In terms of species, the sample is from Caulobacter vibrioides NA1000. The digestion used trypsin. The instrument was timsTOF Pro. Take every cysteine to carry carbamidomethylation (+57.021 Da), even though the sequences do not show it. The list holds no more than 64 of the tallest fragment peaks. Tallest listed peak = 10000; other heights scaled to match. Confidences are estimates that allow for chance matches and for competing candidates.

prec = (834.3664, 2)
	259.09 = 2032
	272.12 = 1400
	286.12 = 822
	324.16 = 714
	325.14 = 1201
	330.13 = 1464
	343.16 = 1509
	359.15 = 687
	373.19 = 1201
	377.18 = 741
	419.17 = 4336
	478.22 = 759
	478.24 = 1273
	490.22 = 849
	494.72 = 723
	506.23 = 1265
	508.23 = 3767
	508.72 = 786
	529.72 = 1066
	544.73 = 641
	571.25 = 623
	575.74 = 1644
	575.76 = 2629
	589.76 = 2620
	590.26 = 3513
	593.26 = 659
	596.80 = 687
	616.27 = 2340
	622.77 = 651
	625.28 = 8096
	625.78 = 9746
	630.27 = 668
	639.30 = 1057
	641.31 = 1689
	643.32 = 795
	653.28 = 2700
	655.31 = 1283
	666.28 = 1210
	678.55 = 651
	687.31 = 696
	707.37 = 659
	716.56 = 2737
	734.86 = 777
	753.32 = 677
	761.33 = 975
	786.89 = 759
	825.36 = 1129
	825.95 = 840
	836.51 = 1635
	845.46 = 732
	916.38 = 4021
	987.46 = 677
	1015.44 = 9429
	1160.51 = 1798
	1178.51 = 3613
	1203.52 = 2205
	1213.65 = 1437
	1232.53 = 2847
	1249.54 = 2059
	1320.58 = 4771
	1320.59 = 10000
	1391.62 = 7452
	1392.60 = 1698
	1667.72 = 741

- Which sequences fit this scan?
  1) GDGHADLSYVYAAAEE (99%)

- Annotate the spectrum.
  - 625.78: b12(2+)+i
- 1015.44: b10
- 625.28: b12(2+)
- 1391.62: b14
- 1320.58: b13
- 419.17: y4
- 916.38: b9
- 508.23: b10(2+)
- 1178.51: b11
- 590.26: b11(2+)+i
- 653.28: y6
- 589.76: b11(2+)
- 616.27: b12-H2O(2+)
- 1249.54: b12
- 259.09: y2-H2O
- 1160.51: b11-H2O
- 330.13: y3-H2O
- 666.28: b7
- 825.36: precursor-H2O(2+)
- 377.18: int. YAAA
- 1667.72: precursor
- 687.31: b14-H2O(2+)
- 753.32: b8

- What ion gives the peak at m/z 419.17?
  m/z 419.17 is y4: the last 4 residues (AAEE), charge 1+.

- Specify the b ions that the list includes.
  b7, b8, b9, b10, b11, b12, b13 and b14.

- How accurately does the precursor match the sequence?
  Error +4.3 ppm vs. calculated m/z 834.3628.

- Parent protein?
  UDP-glucose 6-dehydrogenase (CCNA_02465, A0A0H3C9U8), residues 91 to 106; number of other genes with the same peptide: 1.